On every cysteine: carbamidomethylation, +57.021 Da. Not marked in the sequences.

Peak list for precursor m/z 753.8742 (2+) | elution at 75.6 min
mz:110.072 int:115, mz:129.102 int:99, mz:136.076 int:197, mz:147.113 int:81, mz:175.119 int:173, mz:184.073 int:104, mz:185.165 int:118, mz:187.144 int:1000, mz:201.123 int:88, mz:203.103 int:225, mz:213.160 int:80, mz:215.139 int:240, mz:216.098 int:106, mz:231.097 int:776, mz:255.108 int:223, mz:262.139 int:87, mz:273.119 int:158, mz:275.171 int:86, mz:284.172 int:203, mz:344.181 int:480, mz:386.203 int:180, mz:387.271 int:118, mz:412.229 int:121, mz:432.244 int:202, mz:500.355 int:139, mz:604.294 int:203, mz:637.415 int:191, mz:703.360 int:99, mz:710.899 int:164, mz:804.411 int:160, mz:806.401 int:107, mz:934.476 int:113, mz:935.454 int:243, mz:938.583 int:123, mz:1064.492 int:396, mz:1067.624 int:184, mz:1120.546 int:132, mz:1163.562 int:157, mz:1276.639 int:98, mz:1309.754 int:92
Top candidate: TELVEMTVGDAVDK (99%)
Modified residues: none
Elemental formula: C63H107N15O25S
Precursor mass error: +3.7 ppm
Share of listed intensity explained: 46%
Bond coverage: 10 of 13
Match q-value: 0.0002
Protein: glycine--tRNA ligase (A0A0F7SJR8)
Position in protein: 307-320
Protein's organism: Phaffia rhodozyma
Stretches of unproven order: T1-E2, G9-D10, A11-V12
What each peak is: b2 = 231.10; b3 = 344.18; y10 = 1064.49; y9 = 935.45; a2 = 203.10; y6 = 604.29; y4 = 432.24; y8 = 804.41; y11 = 1163.56; int LV-CO = 185.17; y1-H2O = 129.10; y7 = 703.36; y12 = 1276.64; int TV = 201.12; y2 = 262.14; y1 = 147.11; int LV = 213.16

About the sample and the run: The biological material was derived from Phaffia rhodozyma. For digestion, trypsin was used. Fragmentation: HCD; instrument: Q Exactive HF-X.